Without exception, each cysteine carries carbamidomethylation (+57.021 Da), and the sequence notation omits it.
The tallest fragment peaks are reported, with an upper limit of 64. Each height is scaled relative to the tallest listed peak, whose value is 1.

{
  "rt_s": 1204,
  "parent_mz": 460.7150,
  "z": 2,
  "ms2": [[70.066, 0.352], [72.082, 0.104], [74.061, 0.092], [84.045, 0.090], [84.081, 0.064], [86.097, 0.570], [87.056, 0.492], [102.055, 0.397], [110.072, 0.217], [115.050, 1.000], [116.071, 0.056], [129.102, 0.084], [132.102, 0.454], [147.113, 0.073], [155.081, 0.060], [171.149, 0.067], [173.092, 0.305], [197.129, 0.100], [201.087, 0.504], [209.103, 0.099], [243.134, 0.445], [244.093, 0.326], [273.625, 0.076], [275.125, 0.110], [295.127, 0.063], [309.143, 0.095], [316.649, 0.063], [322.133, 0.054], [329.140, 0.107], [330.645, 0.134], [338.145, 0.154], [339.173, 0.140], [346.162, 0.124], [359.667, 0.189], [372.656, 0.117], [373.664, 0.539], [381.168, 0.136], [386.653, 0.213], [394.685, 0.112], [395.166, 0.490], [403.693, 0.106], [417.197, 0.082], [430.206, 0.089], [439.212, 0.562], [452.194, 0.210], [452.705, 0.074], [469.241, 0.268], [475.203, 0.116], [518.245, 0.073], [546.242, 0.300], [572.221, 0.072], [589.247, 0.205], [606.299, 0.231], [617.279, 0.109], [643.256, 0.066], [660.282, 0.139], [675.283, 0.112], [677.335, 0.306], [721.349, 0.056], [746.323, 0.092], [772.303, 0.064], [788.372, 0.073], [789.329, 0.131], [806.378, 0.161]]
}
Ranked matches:
  (+43.01)-AEAHHAEL [very high, 99%]
Formula: C38H57N13O14; Mass error: +0.7 ppm; Bonds covered: 7 of 7; Source protein: Stromal cell-derived factor 2 (SDF2, Q99470); Observed mass: 919.415 Da
Fragment assignments:
- 84.045: immonium E-H2O
- 86.097: immonium L/I
- 87.056: a1
- 102.055: immonium E
- 110.072: immonium H
- 115.050: b1
- 132.102: y1
- 173.092: internal-EA-CO
- 201.087: internal-EA
- 209.103: internal-AH
- 243.134: y2-H2O
- 244.093: b2
- 275.125: internal-HH
- 295.127: b5^2+
- 330.645: b6^2+
- 338.145: internal-EAH
- 339.173: y6^2+
- 346.162: internal-AHH
- 394.685: y7-H2O^2+
- 395.166: b7^2+
- 403.693: y7^2+
- 417.197: internal-AHHA
- 452.194: b4
- 469.241: y4
- 475.203: internal-EAHH
- 589.247: b5
- 606.299: y5
- 660.282: b6
- 677.335: y6
- 788.372: y7-H2O
- 789.329: b7
- 806.378: y7

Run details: The sample derives from Homo sapiens. Experimental condition: strain: U2OS; extract: His10-SUMO-2 conjugate purification (denaturing). Frag. method: HCD.